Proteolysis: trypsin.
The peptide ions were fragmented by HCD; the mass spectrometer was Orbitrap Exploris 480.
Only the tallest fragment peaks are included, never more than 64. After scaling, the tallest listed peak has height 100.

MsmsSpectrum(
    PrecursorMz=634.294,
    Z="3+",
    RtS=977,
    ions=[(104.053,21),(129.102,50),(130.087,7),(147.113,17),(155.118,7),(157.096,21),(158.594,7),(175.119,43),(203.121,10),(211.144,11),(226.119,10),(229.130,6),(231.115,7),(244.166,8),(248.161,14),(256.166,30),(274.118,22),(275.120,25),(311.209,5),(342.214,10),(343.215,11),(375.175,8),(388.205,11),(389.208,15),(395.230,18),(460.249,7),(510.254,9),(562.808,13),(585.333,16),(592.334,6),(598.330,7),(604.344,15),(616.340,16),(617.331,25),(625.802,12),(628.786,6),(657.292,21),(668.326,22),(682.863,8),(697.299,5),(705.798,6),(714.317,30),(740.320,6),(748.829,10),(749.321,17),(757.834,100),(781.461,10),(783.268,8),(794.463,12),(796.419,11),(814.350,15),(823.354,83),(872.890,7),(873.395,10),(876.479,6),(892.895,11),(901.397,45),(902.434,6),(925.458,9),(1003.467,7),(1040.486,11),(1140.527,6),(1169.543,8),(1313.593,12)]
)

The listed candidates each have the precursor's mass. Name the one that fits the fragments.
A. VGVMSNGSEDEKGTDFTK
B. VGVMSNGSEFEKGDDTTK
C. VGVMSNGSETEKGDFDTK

A. Number of matched b and y ions: 19 for A, 14 for B and 15 for C.

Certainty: 99%
Ion assignments:
ion	m/z
imm(M)	104.053
a2	129.102
y1-NH3	130.087
y1	147.113
b2	157.096
internal VM-CO	203.121
internal VM	231.115
y2	248.161
b3	256.166
y3	395.230
y4	510.254
y11++	628.786
y12++	657.292
y6	668.326
y13-NH3++	705.798
y13++	714.317
y14-H2O++	748.829
y14-NH3++	749.321
y14++	757.834
y7	796.419
y15-H2O++	814.350
y15++	823.354
y16++	872.890
y16++ iso1	873.395
y17-NH3++	892.895
y17++	901.397
y8	925.458
y9	1040.486
y10	1169.543
y12	1313.593